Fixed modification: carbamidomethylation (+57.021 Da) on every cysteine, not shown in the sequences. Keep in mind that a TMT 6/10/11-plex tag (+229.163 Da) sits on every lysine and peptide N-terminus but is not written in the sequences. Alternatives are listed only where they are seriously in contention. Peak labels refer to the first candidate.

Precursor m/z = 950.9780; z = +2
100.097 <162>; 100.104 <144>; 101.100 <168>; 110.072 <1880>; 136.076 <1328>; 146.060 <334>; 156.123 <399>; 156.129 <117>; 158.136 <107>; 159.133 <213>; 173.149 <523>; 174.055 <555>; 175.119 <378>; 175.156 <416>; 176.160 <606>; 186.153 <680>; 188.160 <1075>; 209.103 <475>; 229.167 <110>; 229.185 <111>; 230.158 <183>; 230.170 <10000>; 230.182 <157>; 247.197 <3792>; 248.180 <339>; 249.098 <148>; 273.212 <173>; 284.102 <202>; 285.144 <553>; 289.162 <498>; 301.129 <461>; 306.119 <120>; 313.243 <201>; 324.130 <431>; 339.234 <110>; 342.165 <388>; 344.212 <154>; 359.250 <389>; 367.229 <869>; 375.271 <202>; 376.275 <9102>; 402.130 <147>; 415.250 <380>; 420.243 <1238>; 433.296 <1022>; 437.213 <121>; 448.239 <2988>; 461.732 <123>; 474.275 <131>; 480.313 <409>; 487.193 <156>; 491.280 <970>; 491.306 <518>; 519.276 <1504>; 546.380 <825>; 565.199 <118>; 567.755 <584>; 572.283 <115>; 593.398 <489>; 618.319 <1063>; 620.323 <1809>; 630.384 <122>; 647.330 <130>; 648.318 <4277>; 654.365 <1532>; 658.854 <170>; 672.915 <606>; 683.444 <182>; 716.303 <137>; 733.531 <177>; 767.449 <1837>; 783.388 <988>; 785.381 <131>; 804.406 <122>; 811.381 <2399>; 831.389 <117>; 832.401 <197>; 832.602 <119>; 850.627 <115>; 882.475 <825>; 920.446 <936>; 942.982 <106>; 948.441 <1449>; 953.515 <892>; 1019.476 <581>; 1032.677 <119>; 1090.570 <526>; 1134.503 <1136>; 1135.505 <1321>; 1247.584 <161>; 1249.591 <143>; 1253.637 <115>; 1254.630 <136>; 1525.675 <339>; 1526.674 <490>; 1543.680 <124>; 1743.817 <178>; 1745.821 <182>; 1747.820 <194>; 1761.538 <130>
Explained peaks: y1 376.275 | y2 491.306 | y3 654.365 | y4 767.449 | y5 882.475 | y6 953.515 | y7 1090.570 | y8 1253.637 | b1 448.239 | b2 519.276 | b3 648.318 | b4 811.381 | b5 948.441 | b6 1019.476 | b7 1134.503 | b7(2+) 567.755 | b8 1247.584 | b10 1525.675 | y1-NH3 359.250 | y2-NH3 474.275 | y8-H2O(2+) 618.319 | a1 420.243 | a2 491.280 | a3 620.323 | a4 783.388 | a5 920.446 | internal HA 209.103 | internal YH 301.129 | internal HAD 324.130 | internal HADI 437.213 | internal YHAD 487.193 | Imm-H 110.072 | Imm-Y 136.076 | whole tag 230.170 | b7+i 1135.505 | y8+i 1254.630 | b10+i 1526.674
Leading candidate: W[Dioxidation]AEYHADIYDK
Estimated probability: 0.90
Calculated mass: 1899.9409 Da | Explained intensity: 72% | Bonds covered: 10 of 10 | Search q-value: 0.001 | From protein: 14 kDa phosphohistidine phosphatase (Phpt1, Q9DAK9) | Residues whose order the peaks leave open: none

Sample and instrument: Sample organism: Mus musculus. Proteome profiling of tibialis anterior muscle from wild-type C57BL/6 mice and two dystrophin-deficient Duchenne muscular dystrophy models (mdx and mdx52) at three ages, with three mice per group. Each age was analysed as one TMT10 set containing all three genotypes, then fractionated by peptide isoelectric focusing. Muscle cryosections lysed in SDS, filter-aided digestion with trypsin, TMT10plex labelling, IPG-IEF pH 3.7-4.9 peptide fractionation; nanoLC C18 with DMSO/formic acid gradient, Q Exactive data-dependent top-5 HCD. Conditions of this sample: strain: C57BL/6 background; material: tibialis anterior muscle; health: mixed: healthy and Duchenne muscular dystrophy models; multiplexed genotypes: wild type, mdx, mdx52 (3 mice each); fraction: IEF fraction 50. Cleaved with trypsin. Mass spectrometer Q Exactive, fragmentation HCD.